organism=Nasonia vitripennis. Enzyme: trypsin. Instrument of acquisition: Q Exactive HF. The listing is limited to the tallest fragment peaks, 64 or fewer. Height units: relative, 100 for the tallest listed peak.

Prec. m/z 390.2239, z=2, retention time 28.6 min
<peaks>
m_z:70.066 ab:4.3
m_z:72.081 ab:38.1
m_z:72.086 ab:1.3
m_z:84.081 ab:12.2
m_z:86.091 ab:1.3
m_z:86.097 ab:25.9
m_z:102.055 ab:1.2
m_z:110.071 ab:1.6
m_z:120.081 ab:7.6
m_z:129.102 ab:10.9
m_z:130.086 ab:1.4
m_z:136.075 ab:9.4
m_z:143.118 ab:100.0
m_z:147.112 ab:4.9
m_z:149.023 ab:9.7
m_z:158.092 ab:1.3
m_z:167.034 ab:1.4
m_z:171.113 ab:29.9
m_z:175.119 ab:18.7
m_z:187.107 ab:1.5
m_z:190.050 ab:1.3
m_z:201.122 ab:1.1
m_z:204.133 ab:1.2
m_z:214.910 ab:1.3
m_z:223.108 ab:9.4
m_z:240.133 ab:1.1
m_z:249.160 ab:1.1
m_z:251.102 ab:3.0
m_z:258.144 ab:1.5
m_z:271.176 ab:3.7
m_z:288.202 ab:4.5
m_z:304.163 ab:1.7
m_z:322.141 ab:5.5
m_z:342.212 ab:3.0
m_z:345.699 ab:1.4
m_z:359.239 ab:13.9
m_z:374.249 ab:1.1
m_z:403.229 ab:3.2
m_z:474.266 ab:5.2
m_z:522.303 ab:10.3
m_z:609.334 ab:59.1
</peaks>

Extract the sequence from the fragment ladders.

The precursor at m/z 390.2239 with charge 2+ has a neutral mass of 778.433 Da.

Series: y; read from: C-terminus; start: water plus a proton (19.018):
y1 175.119: +156.101 = R
y2 288.202: +113.083 = L/I
y3 359.239: +71.037 = A
y4 522.303: +163.064 = Y
y5 609.334: +87.031 = S
MH+ minus the last y ion: 170.11 = a gap consistent with A + V, or G + L/I

With a proton (1.007) as the starting point, the b ladder from the N-terminus reads:
b2 171.113: +170.106 = a gap consistent with A + V, or G + L/I
b3 258.144: +87.031 = S

Partial sequence: [170.106 Da]SYALR. I and L are not distinguished.

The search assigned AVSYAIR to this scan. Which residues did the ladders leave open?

The gap of 170.106 is AV, calculated 170.106.
Whole peptide: calculated 778.434 Da, measured 778.433.

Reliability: very strong
Peak assignments: {"175.119": "y_1", "288.202": "y_2", "359.239": "y_3", "522.303": "y_4", "609.334": "y_5", "171.113": "b_2", "258.144": "b_3", "158.092": "y_1-NH3", "271.176": "y_2-NH3", "342.212": "y_3-NH3", "345.699": "y_6-H2O++", "240.133": "b_3-H2O", "143.118": "a_2", "187.107": "internal VS", "223.108": "internal SY-CO", "251.102": "internal SY", "322.141": "internal SYA", "72.081": "imm. V", "86.097": "imm. L/I", "136.075": "imm. Y"}